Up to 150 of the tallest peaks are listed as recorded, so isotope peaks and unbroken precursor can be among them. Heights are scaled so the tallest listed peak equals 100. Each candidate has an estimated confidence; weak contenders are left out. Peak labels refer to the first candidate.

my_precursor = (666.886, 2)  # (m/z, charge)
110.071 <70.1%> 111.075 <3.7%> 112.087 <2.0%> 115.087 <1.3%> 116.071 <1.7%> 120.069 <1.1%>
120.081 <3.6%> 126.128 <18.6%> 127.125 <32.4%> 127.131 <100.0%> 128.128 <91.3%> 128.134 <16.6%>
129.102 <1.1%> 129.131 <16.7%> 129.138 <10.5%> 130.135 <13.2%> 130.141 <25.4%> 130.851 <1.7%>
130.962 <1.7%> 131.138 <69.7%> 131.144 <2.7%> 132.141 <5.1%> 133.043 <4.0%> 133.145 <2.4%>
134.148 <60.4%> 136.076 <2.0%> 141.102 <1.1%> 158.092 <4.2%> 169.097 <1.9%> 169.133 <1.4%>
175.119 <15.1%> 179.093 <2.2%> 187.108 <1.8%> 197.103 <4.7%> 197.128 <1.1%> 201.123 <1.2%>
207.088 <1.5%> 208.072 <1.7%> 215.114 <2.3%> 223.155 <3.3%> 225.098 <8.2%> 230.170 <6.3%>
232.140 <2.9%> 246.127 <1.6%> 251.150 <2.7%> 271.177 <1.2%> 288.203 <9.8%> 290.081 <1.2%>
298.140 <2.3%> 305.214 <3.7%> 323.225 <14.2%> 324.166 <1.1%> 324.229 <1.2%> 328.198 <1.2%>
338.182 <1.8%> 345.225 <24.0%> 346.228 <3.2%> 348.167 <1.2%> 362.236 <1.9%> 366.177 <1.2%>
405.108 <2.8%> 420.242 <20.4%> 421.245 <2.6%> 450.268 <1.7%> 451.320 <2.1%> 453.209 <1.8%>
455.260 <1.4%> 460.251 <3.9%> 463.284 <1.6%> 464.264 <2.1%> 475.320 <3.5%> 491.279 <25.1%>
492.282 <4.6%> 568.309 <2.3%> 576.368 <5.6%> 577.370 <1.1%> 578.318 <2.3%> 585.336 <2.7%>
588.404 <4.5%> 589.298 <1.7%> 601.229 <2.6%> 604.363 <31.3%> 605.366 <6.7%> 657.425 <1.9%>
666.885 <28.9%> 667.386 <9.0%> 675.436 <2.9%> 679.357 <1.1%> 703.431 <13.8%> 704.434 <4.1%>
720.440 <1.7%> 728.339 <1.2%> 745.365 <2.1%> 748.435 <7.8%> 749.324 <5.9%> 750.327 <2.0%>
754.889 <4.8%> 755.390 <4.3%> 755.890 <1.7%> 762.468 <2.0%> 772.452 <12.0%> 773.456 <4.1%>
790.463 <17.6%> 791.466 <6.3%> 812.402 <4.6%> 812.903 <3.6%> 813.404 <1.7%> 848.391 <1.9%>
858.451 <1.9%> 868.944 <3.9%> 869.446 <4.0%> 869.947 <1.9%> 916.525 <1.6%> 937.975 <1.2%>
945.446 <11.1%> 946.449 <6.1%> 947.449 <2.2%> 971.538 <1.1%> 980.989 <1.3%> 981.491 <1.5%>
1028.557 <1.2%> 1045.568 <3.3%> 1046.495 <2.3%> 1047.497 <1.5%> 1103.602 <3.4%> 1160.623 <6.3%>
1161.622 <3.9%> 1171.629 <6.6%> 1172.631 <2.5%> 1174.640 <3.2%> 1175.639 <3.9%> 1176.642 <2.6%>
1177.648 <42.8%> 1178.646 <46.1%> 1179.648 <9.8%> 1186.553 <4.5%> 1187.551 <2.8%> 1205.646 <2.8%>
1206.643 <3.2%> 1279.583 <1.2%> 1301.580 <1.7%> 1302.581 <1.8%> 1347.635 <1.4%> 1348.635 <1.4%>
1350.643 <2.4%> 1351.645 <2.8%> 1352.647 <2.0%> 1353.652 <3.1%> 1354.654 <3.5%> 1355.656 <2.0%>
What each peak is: y1 +R 175.119, y2 +I 288.203, y5 +PAE 585.336, y6 +C(cam) 745.365, y7 +L 858.451, y8 +L 971.538, b1 +(tmtpro)-G 362.236, b2 +L 475.320, b3 +L 588.404, b4 +C(cam) 748.435, b6 +PA 916.525, b7 +E 1045.568, y1-17 158.092, y2-17 271.177, y5-17 568.309, y6-17 728.339, a4 720.440, precursor(2+) 666.885, imm(R-17) 112.087, imm(C(cam)) 133.043, intact tag 305.214, tag reporter 126.128, tag reporter 127.125, tag reporter 127.131, tag reporter 128.128, tag reporter 128.134, tag reporter 129.131, tag reporter 129.138, tag reporter 130.135, tag reporter 130.141, tag reporter 131.138, tag reporter 131.144, tag reporter 132.141, tag reporter 133.145, tag reporter 134.148, precursor(2+) isotope 667.386
Putative IDs: {"(tmtpro)-GLLC(cam)PAEIR": 0.90}
Modified residues: a TMTpro tag on the N-terminus and carbamidomethylation on C4 | Formula: C52[13C]7H102N14[15N]2O16S | Calculated monoisotopic mass: 1331.7556 Da | Explained intensity: 49% | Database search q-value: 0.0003 | Protein: Myotonin-protein kinase (Dmpk, P54265) | Precursor neutral mass: 1331.757 Da

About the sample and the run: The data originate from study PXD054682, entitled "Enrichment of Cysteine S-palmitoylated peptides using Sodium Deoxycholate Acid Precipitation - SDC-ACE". The study's record names Acyrthosiphon pisum and Mus musculus. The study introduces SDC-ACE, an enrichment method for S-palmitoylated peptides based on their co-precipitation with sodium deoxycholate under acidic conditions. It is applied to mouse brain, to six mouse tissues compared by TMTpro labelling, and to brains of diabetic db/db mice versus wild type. The sample: material: tissue membrane protein fraction (pooled TMT mix of six tissues); tmt channels: kidney, heart, brain, liver, brown adipose tissue, white adipose tissue (2 replicates each), tissue mixture; extract: SDC-ACE enriched de-palmitoylated peptides; method: TMTpro labelling, high pH RP fractionation, Orbitrap Exploris 480, HCD; fraction: high pH fraction 05. Enzymatic digestion was performed using trypsin. Fragmentation technique: HCD.